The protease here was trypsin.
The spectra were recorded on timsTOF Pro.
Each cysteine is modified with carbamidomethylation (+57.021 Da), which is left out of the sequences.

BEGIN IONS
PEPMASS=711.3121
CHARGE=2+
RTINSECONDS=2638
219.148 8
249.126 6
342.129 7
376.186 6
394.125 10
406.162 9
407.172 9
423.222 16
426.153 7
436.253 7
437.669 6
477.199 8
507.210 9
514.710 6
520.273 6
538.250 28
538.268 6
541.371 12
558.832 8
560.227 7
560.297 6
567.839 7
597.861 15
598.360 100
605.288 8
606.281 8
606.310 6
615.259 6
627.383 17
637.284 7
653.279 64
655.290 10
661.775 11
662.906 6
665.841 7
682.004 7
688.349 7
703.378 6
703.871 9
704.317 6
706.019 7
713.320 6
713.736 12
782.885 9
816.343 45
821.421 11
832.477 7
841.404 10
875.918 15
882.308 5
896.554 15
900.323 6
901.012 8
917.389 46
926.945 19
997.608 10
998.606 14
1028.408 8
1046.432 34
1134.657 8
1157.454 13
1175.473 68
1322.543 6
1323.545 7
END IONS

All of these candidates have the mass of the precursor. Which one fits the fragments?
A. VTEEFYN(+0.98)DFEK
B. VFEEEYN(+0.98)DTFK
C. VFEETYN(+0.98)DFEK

C fits best. Matched b and y ion counts: 7 for A, 6 for B and 11 for C.

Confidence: high, 99%
Fragment annotation:
a2	219.15
b3	376.19
YN(+0.98)D internal	394.13
FEE internal	406.16
y3	423.22
FEET internal	507.21
y8-H2O²⁺	514.71
y4	538.25
b5	606.28
y5	653.28
y10²⁺	661.78
y6	816.34
y7	917.39
y8	1046.43
y9-H2O	1157.45
y9	1175.47
y10	1322.54
y10 isotope	1323.55